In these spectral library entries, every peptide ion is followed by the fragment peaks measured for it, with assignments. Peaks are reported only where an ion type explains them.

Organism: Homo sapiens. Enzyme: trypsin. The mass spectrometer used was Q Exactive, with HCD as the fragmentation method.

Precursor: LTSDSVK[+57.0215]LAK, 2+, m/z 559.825
productMz=84.082, int=0.122, id=imm. K-NH3
productMz=86.098, int=1.000, id=imm. L/I
productMz=129.102, int=0.175, id=y1-H2O
productMz=130.086, int=0.103, id=y1-NH3
productMz=147.113, int=0.161, id=y1
productMz=161.092, int=0.067, id=int(TS-CO)
productMz=171.077, int=0.031, id=int(TS-H2O)
productMz=187.144, int=0.740, id=a2
productMz=189.087, int=0.059, id=int(TS)
productMz=197.128, int=0.135, id=b2-H2O
productMz=203.067, int=0.045, id=int(SD)
productMz=215.139, int=0.436, id=b2
productMz=218.150, int=0.082, id=y2
productMz=284.160, int=0.065, id=b3-H2O
productMz=290.099, int=0.032, id=int(SDS)
productMz=331.234, int=0.063, id=y3
productMz=351.730, int=0.053, id=y6++
productMz=409.247, int=0.053, id=y7++
productMz=417.200, int=0.028, id=b4
productMz=443.755, int=0.088, id=y8-H2O++
productMz=452.762, int=0.187, id=y8++
productMz=494.277, int=0.056, id=y9-H2O++
productMz=503.281, int=0.184, id=y9++
productMz=516.352, int=0.112, id=y4
productMz=615.420, int=0.051, id=y5
productMz=702.452, int=0.157, id=y6
productMz=817.479, int=0.110, id=y7
productMz=904.515, int=0.324, id=y8
productMz=1005.562, int=0.065, id=y9
ID confidence: 0.90